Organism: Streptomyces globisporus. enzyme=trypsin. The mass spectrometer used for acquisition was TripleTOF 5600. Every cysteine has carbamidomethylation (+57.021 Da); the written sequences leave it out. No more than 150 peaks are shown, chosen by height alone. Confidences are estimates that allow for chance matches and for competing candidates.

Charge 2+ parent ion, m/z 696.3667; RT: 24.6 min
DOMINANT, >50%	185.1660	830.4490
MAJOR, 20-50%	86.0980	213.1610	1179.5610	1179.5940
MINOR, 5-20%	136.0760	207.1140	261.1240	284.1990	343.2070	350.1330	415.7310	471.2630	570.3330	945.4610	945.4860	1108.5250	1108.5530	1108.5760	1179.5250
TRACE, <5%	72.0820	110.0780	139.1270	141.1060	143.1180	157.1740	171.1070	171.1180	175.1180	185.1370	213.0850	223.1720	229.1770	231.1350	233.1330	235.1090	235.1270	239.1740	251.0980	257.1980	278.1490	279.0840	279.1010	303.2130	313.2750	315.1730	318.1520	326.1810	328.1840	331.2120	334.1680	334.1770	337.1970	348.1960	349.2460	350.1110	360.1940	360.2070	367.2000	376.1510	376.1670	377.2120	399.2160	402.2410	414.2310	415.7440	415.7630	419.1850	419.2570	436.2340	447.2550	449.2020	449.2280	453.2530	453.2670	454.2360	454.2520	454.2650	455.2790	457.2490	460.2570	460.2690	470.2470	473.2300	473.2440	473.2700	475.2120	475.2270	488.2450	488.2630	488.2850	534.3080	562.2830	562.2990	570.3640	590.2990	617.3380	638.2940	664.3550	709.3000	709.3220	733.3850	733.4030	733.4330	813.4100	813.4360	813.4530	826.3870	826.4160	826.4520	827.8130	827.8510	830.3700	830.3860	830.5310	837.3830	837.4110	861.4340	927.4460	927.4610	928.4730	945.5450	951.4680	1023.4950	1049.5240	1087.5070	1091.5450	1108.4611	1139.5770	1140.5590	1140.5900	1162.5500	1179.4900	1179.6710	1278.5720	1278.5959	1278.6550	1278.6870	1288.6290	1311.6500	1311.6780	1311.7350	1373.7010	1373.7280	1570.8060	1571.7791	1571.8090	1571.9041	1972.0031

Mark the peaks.
175.1180 [y1 +R], 343.2070 [y3 +PA], 471.2630 [y4 +Q], 570.3330 [y5 +V], 733.4030 [y6 +Y], 367.2000 [y6^2], 830.4490 [y7 +P], 415.7310 [y7^2], 945.4860 [y8 +D], 473.2440 [y8^2], 1108.5530 [y9 +Y], 1179.5940 [y10 +A], 590.2990 [y10^2], 1278.6550 [y11 +V], 213.1610 [b2 +IV], 284.1990 [b3 +A], 447.2550 [b4 +Y], 562.2830 [b5 +D], 1049.5240 [b9], 326.1810 [y3-17], 454.2360 [y4-17], 813.4360 [y7-17], 927.4610 [y8-18], 1162.5500 [y10-17], 185.1660 [a2], 207.1140 [internal AY-28], 235.1090 [internal AY], 261.1240 [internal PY], 334.1770 [internal VAY], 350.1330 [internal AYD], 360.1940 [internal PYV], 376.1510 [internal YDP], 449.2020 [internal VAYD], 72.0820 [imm. V], 86.0980 [imm. L/I], 136.0760 [imm. Y]

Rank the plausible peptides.
IVAYDPYVQPAR
Reliability: near certain
Runners-up: none close

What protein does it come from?
D-3-phosphoglycerate dehydrogenase (SGL43_00231, A0ABM9GPF3), residues 168 to 179; it is shared, with other genes numbering 1.

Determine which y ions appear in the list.
y1, y3, y4, y5, y6, y7, y8, y9, y10 and y11.

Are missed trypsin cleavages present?
None were missed.